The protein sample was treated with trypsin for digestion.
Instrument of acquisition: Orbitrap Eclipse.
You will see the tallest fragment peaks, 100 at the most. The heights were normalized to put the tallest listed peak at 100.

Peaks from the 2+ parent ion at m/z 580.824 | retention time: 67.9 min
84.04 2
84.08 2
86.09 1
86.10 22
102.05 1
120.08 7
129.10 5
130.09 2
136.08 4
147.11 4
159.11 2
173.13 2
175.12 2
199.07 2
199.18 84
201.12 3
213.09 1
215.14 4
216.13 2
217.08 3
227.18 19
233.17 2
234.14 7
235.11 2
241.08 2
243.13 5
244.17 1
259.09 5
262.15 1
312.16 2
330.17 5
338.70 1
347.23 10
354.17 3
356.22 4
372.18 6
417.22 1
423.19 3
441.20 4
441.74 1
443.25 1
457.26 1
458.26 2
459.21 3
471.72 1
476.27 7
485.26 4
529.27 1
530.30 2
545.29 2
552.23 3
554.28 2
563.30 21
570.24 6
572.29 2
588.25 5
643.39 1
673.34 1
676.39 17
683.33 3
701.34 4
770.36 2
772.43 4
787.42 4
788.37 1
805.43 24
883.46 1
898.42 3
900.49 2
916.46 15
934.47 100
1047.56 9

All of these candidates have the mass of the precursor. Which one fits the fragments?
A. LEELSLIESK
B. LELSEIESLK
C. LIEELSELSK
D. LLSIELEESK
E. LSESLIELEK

Candidate C. How many b and y ions match? 10 for A, 9 for B, 13 for C, 5 for D and 4 for E.

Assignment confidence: high
Peaks accounted for: y1 at 147.11 | y2 at 234.14 | y3 at 347.23 | y4 at 476.27 | y5 at 563.30 | y6 at 676.39 | y6 2+ at 338.70 | y7 at 805.43 | y8 at 934.47 | y9 at 1047.56 | b2 at 227.18 | b3 at 356.22 | b4 at 485.26 | y1-H2O at 129.10 | y1-NH3 at 130.09 | y2-H2O at 216.13 | y4-H2O at 458.26 | y5-H2O at 545.29 | y7-H2O at 787.42 | y8-H2O at 916.46 | a2 at 199.18 | a4 at 457.26 | internal LS-CO at 173.13 | internal SE-H2O at 199.07 | internal LS at 201.12 | internal IE-CO at 215.14 | internal SE at 217.08 | internal EE-H2O at 241.08 | internal IE at 243.13 | internal EE at 259.09 | internal ELS-H2O at 312.16 | internal ELS at 330.17 | internal IEE-H2O at 354.17 | internal IEE at 372.18 | internal LSEL at 443.25 | internal EELS at 459.21 | E-H2O immonium at 84.04 | K-NH3 immonium at 84.08 | L/I immonium at 86.10 | E immonium at 102.05